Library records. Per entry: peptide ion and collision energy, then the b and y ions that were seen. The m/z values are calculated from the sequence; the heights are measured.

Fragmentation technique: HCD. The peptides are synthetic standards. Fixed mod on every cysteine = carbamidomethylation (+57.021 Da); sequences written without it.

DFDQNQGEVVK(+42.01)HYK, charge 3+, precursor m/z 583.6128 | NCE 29
[147.113] 120 = y1
[263.103] 500 = b2
[310.176] 190 = y2
[358.708] 70 = y5++
[378.130] 120 = b3
[408.242] 100 = y6++
[447.235] 300 = y3
[501.274] 120 = y8++
[506.188] 20 = b4
[565.304] 90 = y9++
[617.341] 380 = y4
[622.325] 390 = y10++
[686.354] 180 = y11++
[716.409] 380 = y5
[743.868] 999 = y12++
[815.477] 270 = y6
[944.520] 110 = y7
[1001.541] 509 = y8
[1129.600] 110 = y9
[1243.643] 90 = y10

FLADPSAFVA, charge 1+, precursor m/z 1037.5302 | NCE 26
[261.160] 110 = b2
[332.197] 70 = b3
[447.224] 270 = b4
[544.277] 70 = b5
[591.314] 849 = y6
[631.309] 170 = b6
[702.346] 689 = b7
[849.414] 999 = b8
[948.483] 789 = b9

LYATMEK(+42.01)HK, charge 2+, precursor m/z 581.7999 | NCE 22
[147.113] 50 = y1
[277.155] 490 = b2
[284.172] 60 = y2
[348.192] 180 = b3
[408.208] 50 = y6++
[443.726] 589 = y7++
[449.239] 60 = b4
[454.277] 70 = y3
[525.258] 420 = y8++
[583.320] 130 = y4
[714.360] 220 = y5
[815.408] 430 = y6
[886.445] 999 = y7
[1016.487] 70 = b8
[1049.508] 70 = y8

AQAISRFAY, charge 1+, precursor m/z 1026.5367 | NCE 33
[200.103] 350 = b2
[271.140] 999 = b3
[384.224] 230 = b4
[400.187] 60 = y3
[471.256] 60 = b5
[556.288] 90 = y4
[627.357] 529 = b6
[643.320] 130 = y5
[774.426] 130 = b7
[827.441] 60 = y7
[845.463] 250 = b8

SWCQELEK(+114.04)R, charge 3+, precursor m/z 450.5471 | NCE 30
[175.119] 240 = y1
[209.132] 10 = y2++
[274.119] 490 = b2
[330.195] 50 = y4++
[417.257] 450 = y2
[434.149] 120 = b3
[538.761] 250 = y7++
[546.299] 999 = y3
[562.208] 80 = b4
[659.383] 519 = y4
[691.250] 160 = b5
[788.426] 519 = y5
[916.485] 100 = y6
[1076.515] 20 = y7

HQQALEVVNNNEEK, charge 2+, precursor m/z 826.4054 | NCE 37
[147.113] 260 = y1
[266.125] 999 = b2
[276.155] 229 = y2
[394.183] 229 = b3
[465.220] 354 = b4
[519.241] 250 = y4
[578.305] 229 = b5
[633.284] 281 = y5
[707.347] 614 = b6
[747.327] 562 = y6
[806.416] 375 = b7
[846.395] 281 = y7
[905.484] 270 = b8
[945.464] 229 = y8

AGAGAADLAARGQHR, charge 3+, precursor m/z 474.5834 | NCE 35
[129.066] 519 = b2
[175.119] 310 = y1
[200.103] 170 = b3
[257.124] 90 = b4
[312.178] 20 = y2
[328.162] 30 = b5
[362.702] 30 = y6++
[398.220] 80 = y7++
[454.762] 609 = y8++
[497.258] 50 = y4
[512.276] 270 = y9++
[547.794] 549 = y10++
[583.313] 300 = y11++
[611.824] 999 = y12++
[647.342] 260 = y13++
[675.853] 310 = y14++

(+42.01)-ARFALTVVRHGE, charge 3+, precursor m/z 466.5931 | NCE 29
[148.060] 70 = y1
[205.082] 160 = y2
[244.634] 40 = b4++
[270.156] 50 = b2
[299.159] 150 = y5++
[301.176] 10 = b5++
[342.141] 120 = y3
[348.693] 190 = y6++
[351.700] 110 = b6++
[399.217] 270 = y7++
[417.224] 150 = b3
[455.759] 40 = y8++
[488.262] 799 = b4
[491.277] 10 = y9++
[498.242] 310 = y4
[528.819] 300 = b9++
[564.812] 20 = y10++
[597.310] 999 = y5
[601.346] 729 = b5
[625.859] 120 = b11++
[642.862] 10 = y11++
[696.379] 559 = y6
[702.393] 430 = b6
[797.426] 380 = y7
[801.462] 120 = b7
[900.530] 10 = b8
[910.510] 20 = y8

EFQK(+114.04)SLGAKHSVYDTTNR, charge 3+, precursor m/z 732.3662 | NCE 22
[277.118] 120 = b2
[491.257] 480 = y4
[546.757] 649 = y9++
[606.284] 220 = y5
[610.805] 190 = y10++
[620.825] 180 = b10++
[647.315] 170 = b4
[664.341] 300 = b11++
[674.834] 679 = y12++
[713.875] 470 = b12++
[731.376] 420 = y13++
[769.348] 779 = y6
[774.892] 999 = y14++
[852.921] 490 = b14++
[868.416] 260 = y7
[895.961] 649 = y15++
[955.448] 639 = y8
[959.990] 360 = y16++

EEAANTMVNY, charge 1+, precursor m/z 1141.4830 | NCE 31
[182.081] 45 = y1
[259.092] 522 = b2
[296.124] 590 = y2
[330.130] 999 = b3
[395.193] 340 = y3
[401.167] 545 = b4
[515.210] 409 = b5
[526.233] 68 = y4
[616.257] 772 = b6
[627.281] 68 = y5
[747.298] 318 = b7
[846.366] 136 = b8

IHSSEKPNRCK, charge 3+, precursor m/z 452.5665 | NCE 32
[147.113] 93 = y1
[251.150] 546 = b2
[307.143] 58 = y2
[337.674] 267 = y5++
[338.182] 116 = b3
[401.721] 174 = y6++
[463.245] 35 = y3
[466.243] 46 = y7++
[509.759] 163 = y8++
[553.275] 999 = y9++
[577.287] 58 = y4
[605.293] 46 = b10++
[621.804] 209 = y10++
[674.340] 860 = y5
[802.435] 70 = y6
[1018.510] 35 = y8
[1105.542] 35 = y9

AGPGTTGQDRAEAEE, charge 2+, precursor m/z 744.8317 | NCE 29
[129.066] 20 = b2
[148.060] 230 = y1
[277.103] 180 = y2
[283.140] 30 = b4
[348.140] 180 = y3
[384.188] 50 = b5
[477.183] 50 = y4
[485.235] 160 = b6
[506.744] 50 = b11++
[542.257] 30 = b7
[571.265] 220 = b12++
[606.784] 190 = b13++
[632.276] 60 = y12++
[671.305] 370 = b14++
[704.321] 190 = y6
[819.348] 210 = y7
[941.444] 60 = b10
[947.406] 170 = y8
[1004.428] 999 = y9
[1012.481] 90 = b11
[1105.476] 330 = y10
[1141.523] 290 = b12
[1212.560] 250 = b13
[1341.603] 50 = b14

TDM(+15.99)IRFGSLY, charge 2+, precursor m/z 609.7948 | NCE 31
[182.081] 999 = y1
[217.082] 210 = b2
[295.165] 280 = y2
[364.117] 200 = b3
[419.200] 30 = b7++
[462.716] 170 = b8++
[477.201] 30 = b4
[501.758] 20 = y8++
[519.258] 30 = b9++
[586.287] 40 = y5
[633.302] 200 = b5
[742.388] 280 = y6
[780.371] 40 = b6
[837.392] 100 = b7
[855.472] 230 = y7
[924.424] 759 = b8
[1002.508] 230 = y8
[1037.508] 480 = b9
[1117.535] 40 = y9